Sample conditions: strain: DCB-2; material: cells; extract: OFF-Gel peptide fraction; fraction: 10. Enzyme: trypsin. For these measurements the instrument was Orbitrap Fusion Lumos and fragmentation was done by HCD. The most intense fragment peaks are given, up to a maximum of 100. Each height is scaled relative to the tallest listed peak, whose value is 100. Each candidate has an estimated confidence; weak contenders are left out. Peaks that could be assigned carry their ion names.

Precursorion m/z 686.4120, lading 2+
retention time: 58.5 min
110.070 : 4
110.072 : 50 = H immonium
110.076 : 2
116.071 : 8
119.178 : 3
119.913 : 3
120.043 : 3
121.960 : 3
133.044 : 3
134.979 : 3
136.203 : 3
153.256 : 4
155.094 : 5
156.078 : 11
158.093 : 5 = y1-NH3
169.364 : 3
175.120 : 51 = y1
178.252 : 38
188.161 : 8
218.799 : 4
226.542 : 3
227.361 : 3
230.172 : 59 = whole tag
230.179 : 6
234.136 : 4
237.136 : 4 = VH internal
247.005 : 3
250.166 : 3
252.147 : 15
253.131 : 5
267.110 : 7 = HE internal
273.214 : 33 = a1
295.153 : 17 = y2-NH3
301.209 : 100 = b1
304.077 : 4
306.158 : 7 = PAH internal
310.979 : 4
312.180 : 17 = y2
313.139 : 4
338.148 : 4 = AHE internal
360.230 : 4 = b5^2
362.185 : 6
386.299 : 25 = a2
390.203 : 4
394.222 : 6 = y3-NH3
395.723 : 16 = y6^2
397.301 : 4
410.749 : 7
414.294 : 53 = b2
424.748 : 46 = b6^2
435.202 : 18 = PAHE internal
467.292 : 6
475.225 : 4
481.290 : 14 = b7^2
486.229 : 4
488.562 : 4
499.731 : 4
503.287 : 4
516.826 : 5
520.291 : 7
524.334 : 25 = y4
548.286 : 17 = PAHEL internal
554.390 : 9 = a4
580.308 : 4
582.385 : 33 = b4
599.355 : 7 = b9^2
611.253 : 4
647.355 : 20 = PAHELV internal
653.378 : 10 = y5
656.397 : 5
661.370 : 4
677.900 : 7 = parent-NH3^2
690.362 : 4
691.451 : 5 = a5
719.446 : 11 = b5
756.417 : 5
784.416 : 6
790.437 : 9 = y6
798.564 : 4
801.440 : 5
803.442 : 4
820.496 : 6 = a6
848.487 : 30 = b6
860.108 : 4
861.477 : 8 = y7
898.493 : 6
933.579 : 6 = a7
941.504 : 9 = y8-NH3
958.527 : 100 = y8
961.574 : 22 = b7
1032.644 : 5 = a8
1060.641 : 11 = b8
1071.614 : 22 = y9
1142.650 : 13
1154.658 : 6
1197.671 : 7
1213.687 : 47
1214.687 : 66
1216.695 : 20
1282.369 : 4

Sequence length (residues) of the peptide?
Peptide length = 10 residues.

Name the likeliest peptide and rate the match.
(tmt)-ALPAHELVHR, 99%

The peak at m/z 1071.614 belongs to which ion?
Peak m/z 1071.614 -> y9: the last 9 residues (LPAHELVHR), charge 1+.

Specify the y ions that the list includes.
y1, y2, y4, y5, y6, y7, y8 and y9.